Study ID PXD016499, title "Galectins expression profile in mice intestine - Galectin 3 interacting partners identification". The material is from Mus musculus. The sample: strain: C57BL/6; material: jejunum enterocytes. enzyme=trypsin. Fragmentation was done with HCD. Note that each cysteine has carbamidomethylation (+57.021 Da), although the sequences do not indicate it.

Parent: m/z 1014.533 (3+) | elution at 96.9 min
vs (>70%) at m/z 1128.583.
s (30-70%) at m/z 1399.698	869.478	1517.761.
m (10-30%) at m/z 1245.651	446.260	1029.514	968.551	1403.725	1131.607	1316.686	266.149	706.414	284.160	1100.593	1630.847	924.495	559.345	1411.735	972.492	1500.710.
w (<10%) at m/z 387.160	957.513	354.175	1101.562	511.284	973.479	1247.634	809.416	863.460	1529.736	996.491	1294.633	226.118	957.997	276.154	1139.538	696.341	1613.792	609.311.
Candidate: GFPVAHSIYGVPSVINSANYVYFLGLEK
Confidence: confident
Lower-ranked matches: -
PTMs: none
Elemental formula: C145H213N33O39
Matched intensity: 75%
Cleavages seen: 17 of 27
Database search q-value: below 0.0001
Order not fixed by the main ion series: G1-H6, I8-Y9, P12-V14, G25-L26, E27-K28
Explained peaks: 266.149 -> internal VPS-H2O; 276.154 -> y2; 284.160 -> internal VPS; 387.160 -> internal NSAN; 446.260 -> y4; 511.284 -> internal PSVIN; 559.345 -> y5; 609.311 -> b6; 696.341 -> b7; 706.414 -> y6; 863.460 -> b17^2; 869.478 -> y7; 957.513 -> y17^2; 968.551 -> y8; 972.492 -> b9; 1029.514 -> b10; 1100.593 -> a11; 1128.583 -> b11; 1131.607 -> y9; 1245.651 -> y10; 1316.686 -> y11; 1403.725 -> y12; 1411.735 -> b14; 1517.761 -> y13; 1630.847 -> y14